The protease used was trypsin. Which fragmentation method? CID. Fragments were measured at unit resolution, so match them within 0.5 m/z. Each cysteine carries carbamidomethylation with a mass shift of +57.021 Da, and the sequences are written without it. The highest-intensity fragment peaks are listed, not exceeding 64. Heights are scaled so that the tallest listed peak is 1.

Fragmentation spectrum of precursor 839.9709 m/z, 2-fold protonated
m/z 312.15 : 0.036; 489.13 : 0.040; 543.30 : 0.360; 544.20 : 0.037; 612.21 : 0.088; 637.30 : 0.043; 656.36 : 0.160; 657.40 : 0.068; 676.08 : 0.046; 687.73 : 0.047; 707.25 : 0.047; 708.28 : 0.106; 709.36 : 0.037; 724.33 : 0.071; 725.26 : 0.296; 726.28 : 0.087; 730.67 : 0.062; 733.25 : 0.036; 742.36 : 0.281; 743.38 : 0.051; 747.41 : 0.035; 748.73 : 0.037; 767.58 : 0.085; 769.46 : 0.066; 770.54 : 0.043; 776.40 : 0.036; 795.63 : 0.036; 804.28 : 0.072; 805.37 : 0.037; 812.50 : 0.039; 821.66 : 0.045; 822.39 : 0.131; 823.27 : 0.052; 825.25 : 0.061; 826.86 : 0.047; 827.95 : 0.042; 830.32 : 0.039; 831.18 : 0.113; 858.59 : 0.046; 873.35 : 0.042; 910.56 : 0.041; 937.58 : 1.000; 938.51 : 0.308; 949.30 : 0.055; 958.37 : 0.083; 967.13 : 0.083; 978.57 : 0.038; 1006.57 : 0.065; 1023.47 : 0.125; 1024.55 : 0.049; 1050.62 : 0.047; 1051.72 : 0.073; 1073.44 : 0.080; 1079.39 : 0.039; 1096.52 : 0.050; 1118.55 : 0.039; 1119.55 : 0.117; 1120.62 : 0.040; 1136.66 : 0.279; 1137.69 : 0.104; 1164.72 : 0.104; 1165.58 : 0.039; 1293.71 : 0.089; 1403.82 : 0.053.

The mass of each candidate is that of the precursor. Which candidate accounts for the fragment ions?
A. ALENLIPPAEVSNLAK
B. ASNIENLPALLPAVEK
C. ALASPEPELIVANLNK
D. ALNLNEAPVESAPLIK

B

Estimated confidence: 99%
Marked peaks: 937.58 = y9, 543.30 = y5, 938.51 = y9 13C, 725.26 = b7-NH3, 742.36 = b7, 1136.66 = b11, 656.36 = y6, 822.39 = b8-NH3, 1023.47 = b10, 1119.55 = b11-NH3, 831.18 = precursor-H2O(2+), 1137.69 = b11 13C, 1164.72 = y11, 1293.71 = y12, 612.21 = b6-NH3, 726.28 = b7-NH3 13C, 724.33 = b7-H2O, 657.40 = y6 13C, 769.46 = y7, 1006.57 = b10-NH3, 1403.82 = b14, 823.27 = b8-NH3 13C, 743.38 = b7 13C, 1024.55 = b10 13C, 1050.62 = y10, 910.56 = b9, 1120.62 = b11-NH3 13C, 1165.58 = y11 13C, 1118.55 = b11-H2O, 544.20 = y5 13C